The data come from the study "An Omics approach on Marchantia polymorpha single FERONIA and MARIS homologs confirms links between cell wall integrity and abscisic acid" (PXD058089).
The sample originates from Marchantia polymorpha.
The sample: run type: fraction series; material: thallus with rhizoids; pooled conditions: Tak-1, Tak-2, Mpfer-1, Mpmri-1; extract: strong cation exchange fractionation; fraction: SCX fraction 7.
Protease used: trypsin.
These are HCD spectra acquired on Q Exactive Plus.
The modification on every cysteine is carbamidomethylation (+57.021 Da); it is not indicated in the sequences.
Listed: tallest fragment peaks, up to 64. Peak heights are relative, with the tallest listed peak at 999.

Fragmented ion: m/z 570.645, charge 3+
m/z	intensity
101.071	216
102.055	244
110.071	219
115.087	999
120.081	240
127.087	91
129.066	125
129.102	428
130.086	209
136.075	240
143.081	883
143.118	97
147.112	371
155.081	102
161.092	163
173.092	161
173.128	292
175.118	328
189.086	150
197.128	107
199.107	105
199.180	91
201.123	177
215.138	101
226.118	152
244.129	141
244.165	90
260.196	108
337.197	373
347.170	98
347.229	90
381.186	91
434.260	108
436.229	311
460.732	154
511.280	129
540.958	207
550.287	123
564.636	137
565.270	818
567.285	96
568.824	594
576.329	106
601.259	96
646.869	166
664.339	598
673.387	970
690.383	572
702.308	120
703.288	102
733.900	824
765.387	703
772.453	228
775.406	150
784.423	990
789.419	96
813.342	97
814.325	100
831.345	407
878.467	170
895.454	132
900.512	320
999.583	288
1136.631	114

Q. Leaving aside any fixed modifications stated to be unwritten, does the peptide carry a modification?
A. Modifications to report: none.

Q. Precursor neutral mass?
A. 1708.913 Da, i.e. (m/z − 1.00728) × 3.

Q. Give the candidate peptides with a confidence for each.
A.
  AATSSGVHVQVPAASSLK (0.99)

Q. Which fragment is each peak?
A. immonium Q = 101.071; immonium H = 110.071; a2 = 115.087; y1-H2O = 129.102; y1-NH3 = 130.086; b2 = 143.081; y1 = 147.112; internal AT-H2O = 155.081; internal TS-CO = 161.092; internal AT = 173.092; internal SL-CO = 173.128; internal TS = 189.086; internal VP = 197.128; internal SL = 201.123; b3-H2O = 226.118; b3 = 244.129; y2 = 260.196; y7^2 = 337.197; b8-H2O^2 = 347.170; y3 = 347.229; internal SGVH = 381.186; y4 = 434.260; b10-H2O^2 = 460.732; precursor-H2O^3 = 564.636; y11^2 = 568.824; y6 = 576.329; y13^2 = 646.869; y7 = 673.387; y14^2 = 690.383; y15^2 = 733.900; y8 = 772.453; y16^2 = 784.423; y9 = 900.512; y10 = 999.583; y11 = 1136.631